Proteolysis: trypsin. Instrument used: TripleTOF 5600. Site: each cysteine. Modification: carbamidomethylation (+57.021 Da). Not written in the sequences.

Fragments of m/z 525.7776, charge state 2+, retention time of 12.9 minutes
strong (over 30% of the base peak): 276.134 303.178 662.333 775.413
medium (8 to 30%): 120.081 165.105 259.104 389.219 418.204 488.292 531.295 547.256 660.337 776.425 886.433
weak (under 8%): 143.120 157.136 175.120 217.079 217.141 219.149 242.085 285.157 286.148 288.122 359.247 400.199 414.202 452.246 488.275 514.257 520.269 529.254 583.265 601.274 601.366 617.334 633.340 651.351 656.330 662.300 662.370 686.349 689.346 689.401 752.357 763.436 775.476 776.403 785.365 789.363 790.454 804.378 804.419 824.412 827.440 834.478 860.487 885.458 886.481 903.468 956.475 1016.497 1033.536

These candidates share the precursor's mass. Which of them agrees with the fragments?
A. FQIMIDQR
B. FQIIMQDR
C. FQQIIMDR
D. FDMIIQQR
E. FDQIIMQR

(A)
In terms of matched b and y ions, the counts are 12 for A, 9 for B, 5 for C, 4 for D and 5 for E.

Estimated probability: 99%
Fragment matches: 120.081 (imm(F)), 175.120 (y1), 259.104 (b2-NH3), 276.134 (b2), 286.148 (y2-NH3), 303.178 (y2), 389.219 (b3), 400.199 (y3-H2O), 418.204 (y3), 452.246 (y7++), 514.257 (y4-NH3), 520.269 (b4), 531.295 (y4), 633.340 (b5), 662.333 (y5), 775.413 (y6), 885.458 (y7-H2O), 886.433 (y7-NH3), 903.468 (y7)